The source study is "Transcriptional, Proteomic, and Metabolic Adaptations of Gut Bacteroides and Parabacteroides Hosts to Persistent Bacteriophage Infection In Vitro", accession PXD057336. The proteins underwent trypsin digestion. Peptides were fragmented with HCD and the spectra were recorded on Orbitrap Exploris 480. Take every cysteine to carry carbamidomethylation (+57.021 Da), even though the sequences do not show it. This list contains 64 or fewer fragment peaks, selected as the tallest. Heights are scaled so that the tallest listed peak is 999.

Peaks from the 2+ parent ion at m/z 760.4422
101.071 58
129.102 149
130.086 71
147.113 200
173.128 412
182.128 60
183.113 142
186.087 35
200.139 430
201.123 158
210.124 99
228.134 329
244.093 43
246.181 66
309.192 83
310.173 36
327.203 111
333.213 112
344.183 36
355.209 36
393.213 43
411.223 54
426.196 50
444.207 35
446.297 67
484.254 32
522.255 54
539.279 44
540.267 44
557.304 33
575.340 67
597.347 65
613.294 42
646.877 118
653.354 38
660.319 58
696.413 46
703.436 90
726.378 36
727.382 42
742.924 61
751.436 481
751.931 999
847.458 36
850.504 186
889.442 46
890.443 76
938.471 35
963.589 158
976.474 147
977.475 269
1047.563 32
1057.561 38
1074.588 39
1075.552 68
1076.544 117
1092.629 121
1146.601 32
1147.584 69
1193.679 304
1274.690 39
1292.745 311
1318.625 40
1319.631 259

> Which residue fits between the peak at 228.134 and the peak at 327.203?
Delta = 99.069; match: valine (V) (residue mass 99.068).

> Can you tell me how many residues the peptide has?
13 amino acid residues.

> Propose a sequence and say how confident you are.
QVVTELFKEISVK
Conf.: 0.99
Next best: none close

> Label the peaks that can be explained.
147.11 (y1), 246.18 (y2), 333.21 (y3), 446.30 (y4), 575.34 (y5), 703.44 (y6), 850.50 (y7), 963.59 (y8), 1092.63 (y9), 1193.68 (y10), 597.35 (y10++), 1292.75 (y11), 646.88 (y11++), 696.41 (y12++), 228.13 (b2), 327.20 (b3), 1074.59 (b9), 1274.69 (b11), 129.10 (y1-H2O), 130.09 (y1-NH3), 210.12 (b2-H2O), 309.19 (b3-H2O), 310.17 (b3-NH3), 411.22 (b4-NH3), 539.28 (b5-H2O), 540.27 (b5-NH3), 653.35 (b6-NH3), 1057.56 (b9-NH3), 101.07 (a1), 200.14 (a2), 751.44 (precursor-H2O++), 751.93 (precursor-NH3++), 173.13 (internal VT-CO), 183.11 (internal VT-H2O), 201.12 (internal VT), 344.18 (internal TEL)

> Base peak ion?
The ion precursor-NH3++ accounts for m/z 751.931: the whole peptide after loss of ammonia.